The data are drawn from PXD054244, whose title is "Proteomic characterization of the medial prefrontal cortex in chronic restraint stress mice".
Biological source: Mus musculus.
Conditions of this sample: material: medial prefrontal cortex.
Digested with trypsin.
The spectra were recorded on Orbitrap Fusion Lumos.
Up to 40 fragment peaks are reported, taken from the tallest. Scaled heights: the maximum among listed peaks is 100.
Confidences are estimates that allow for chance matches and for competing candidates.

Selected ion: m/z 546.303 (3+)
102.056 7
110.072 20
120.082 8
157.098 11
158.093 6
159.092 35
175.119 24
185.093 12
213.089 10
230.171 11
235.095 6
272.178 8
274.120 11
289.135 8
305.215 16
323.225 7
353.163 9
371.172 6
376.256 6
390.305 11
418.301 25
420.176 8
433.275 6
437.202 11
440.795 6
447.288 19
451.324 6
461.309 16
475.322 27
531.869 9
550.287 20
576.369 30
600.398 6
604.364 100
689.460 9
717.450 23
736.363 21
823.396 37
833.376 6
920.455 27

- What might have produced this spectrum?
  (tmtpro)-LGELPSWIMMR, probability 0.99

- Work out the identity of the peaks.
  {"immonium E": 102.056, "PS-CO internal": 157.098, "y1-NH3+": 158.093, "immonium W": 159.092, "y1+": 175.119, "PS internal": 185.093, "SW internal": 274.120, "y2-NH3+": 289.135, "intact tag": 305.215, "PSW-H2O internal": 353.163, "PSW internal": 371.172, "a1+": 390.305, "b1+": 418.301, "y3-NH3+": 420.176, "y3+": 437.202, "b2+": 475.322, "y4+": 550.287, "a3+": 576.369, "b3+": 604.364, "b4+": 717.450, "y5+": 736.363, "y6+": 823.396, "y7+": 920.455}

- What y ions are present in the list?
  y1, y3, y4, y5, y6 and y7.

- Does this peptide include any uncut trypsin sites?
  No site was missed.